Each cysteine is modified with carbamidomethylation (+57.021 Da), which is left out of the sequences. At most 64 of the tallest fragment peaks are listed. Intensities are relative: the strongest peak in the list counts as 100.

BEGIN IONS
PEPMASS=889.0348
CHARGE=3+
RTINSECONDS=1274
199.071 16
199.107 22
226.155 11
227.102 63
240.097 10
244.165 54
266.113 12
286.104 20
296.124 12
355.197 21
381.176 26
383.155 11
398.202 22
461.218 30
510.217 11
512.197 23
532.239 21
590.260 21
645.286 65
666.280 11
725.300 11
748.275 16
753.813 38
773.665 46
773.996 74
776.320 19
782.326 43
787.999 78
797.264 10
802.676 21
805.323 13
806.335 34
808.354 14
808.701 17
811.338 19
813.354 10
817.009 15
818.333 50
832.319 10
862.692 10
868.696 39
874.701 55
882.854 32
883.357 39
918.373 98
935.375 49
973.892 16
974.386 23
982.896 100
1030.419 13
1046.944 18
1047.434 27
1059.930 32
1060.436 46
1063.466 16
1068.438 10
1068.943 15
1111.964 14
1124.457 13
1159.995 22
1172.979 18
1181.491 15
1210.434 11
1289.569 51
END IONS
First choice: ESSPEK[Carbamyl]EAEEGCPEKESEEGCPK 55%; [Carbamyl]-ESSPEKEAEEGCPEKESEEGCPK 40%
Protein match: 17S U2 SnRNP complex component HTATSF1 (HTATSF1, O43719); Protein positions: 451-473; Species: Homo sapiens
Peaks accounted for (best match): 199.071 (b2-H2O), 199.107 (int PE-CO), 226.155 (y2-H2O), 227.102 (int PE), 244.165 (y2), 286.104 (b3-H2O), 355.197 (int PEK), 383.155 (b4-H2O), 398.202 (int PEK[Carbamyl]), 461.218 (y4), 512.197 (b5-H2O), 532.239 (y9 2+), 590.260 (y5), 645.286 (y11 2+), 725.300 (y12 2+), 753.813 (y13 2+), 787.999 (y20 3+), 806.335 (y7), 817.009 (y21 3+), 818.333 (y14 2+), 882.854 (y15 2+), 883.357 (prec-NH3 3+), 918.373 (y16 2+), 935.375 (y8), 973.892 (b17 2+), 974.386 (y17-NH3 2+), 982.896 (y17 2+), 1059.930 (y18-NH3 2+), 1060.436 (y18-NH3 2+ isotope), 1063.466 (y9), 1068.438 (y18 2+), 1068.943 (y18 2+ isotope), 1124.457 (y19-NH3 2+), 1172.979 (y20-NH3 2+), 1181.491 (y20 2+), 1289.569 (y11)

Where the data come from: The sample comes from Homo sapiens. Experimental condition: strain: LoVo. Protease for the digest: trypsin. MS/MS fragmentation: HCD.